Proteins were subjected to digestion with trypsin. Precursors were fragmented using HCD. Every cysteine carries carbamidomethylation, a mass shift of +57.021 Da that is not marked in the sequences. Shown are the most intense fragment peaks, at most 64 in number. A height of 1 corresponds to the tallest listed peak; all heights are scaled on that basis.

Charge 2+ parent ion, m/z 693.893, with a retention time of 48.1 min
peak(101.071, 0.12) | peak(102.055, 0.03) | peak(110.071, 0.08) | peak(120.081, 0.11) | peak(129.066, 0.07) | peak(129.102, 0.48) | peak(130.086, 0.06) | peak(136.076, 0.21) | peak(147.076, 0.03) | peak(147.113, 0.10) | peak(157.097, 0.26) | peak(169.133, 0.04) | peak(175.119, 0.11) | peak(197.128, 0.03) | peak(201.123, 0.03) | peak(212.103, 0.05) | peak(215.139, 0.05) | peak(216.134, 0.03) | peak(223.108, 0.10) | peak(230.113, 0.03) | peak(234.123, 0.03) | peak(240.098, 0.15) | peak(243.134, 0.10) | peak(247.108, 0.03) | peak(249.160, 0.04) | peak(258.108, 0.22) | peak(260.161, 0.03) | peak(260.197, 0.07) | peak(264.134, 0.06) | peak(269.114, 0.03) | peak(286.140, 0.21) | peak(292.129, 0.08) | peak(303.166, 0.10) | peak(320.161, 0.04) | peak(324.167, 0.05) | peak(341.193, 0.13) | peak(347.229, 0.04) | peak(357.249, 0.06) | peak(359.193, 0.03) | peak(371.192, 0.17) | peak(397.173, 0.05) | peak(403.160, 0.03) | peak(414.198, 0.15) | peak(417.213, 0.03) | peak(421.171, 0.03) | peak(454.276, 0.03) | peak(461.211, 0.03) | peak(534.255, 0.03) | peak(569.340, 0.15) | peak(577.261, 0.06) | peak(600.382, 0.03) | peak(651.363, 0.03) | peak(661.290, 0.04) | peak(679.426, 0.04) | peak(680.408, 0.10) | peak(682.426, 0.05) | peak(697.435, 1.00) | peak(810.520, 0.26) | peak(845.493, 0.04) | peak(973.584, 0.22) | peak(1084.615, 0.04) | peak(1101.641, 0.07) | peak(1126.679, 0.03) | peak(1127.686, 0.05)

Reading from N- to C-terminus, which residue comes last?
The residue is lysine (K).

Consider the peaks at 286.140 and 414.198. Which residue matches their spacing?
Observed difference: 128.058. Matching residue: glutamine (Q). Residue mass: 128.059.

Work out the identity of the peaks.
101.071: immonium Q, 102.055: immonium E, 129.102: a1, 130.086: y1-NH3, 136.076: immonium Y, 147.113: y1, 157.097: b1, 230.113: internal EQ-CO, 240.098: internal EQ-H2O, 258.108: internal EQ, 260.197: y2, 264.134: internal QY-CO, 286.140: b2, 292.129: internal QY, 341.193: internal PSR, 357.249: y3, 397.173: b3-NH3, 403.160: internal EQY-H2O, 414.198: b3, 421.171: internal EQY, 454.276: internal IPSR, 534.255: internal EQYI, 577.261: b4, 600.382: y5, 679.426: y6-H2O, 680.408: y6-NH3, 697.435: y6, 810.520: y7, 973.584: y8, 1084.615: y9-NH3, 1101.641: y9

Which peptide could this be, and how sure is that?
[Carbamyl]-LEQYIPSRPLK
Certainty: very strong

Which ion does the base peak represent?
The peak at m/z 697.435 is assigned to y6, which represents the last 6 residues (PSRPLK), charge 1+.

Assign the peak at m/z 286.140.
That peak, m/z 286.140, is b2: the first 2 residues (LE), charge 1+.

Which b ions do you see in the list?
b1, b2, b3 and b4.